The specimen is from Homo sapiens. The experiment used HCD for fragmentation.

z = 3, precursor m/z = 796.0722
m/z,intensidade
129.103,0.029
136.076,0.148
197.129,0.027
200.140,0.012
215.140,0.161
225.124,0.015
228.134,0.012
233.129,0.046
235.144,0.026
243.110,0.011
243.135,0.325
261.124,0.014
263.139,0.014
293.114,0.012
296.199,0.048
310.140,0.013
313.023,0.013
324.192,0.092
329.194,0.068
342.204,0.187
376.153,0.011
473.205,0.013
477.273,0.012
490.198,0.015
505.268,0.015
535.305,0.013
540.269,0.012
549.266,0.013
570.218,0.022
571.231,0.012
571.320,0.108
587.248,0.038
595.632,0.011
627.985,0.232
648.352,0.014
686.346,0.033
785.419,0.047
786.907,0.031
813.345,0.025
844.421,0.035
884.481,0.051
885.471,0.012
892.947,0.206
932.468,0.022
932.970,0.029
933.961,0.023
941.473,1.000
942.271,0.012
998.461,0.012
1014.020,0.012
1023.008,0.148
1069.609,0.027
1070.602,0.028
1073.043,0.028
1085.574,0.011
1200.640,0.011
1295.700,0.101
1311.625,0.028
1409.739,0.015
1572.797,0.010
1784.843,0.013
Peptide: ELVYPPDYNPEGKVTKR(+0.98)KHD [very high, 99%]
Modifications: citrullination on R17
Molecular formula: C107H164N28O34
Monoisotopic mass: 2385.1965 Da
Intensity explained: 75%
Protein: X-ray repair cross-complementing protein 6 (XRCC6, P12956)
Organism: Homo sapiens
Neutral mass: 2385.195 Da
Order not fixed by the main ion series: E1-L2, P10-E11, G12-K13, T15-D20
Peak annotations:
136.076: imm Y
215.140: a2+
225.124: b2-H2O+
233.129: internal YP-CO
235.144: internal VY-CO
243.135: b2+
261.124: internal YP
263.139: internal VY
310.140: internal PPD
324.192: b3-H2O+
342.204: b3+
505.268: b4+
535.305: y9++
587.248: internal PPDYN
648.352: y11++
785.419: y6+
786.907: y13++
844.421: y14++
884.481: y7+
892.947: y15++
932.468: y16-H2O++
932.970: y16-NH3++
941.473: y16++
1014.020: y17-H2O++
1023.008: y17++
1069.609: y9+
1295.700: y11+
1409.739: y12+
1572.797: y13+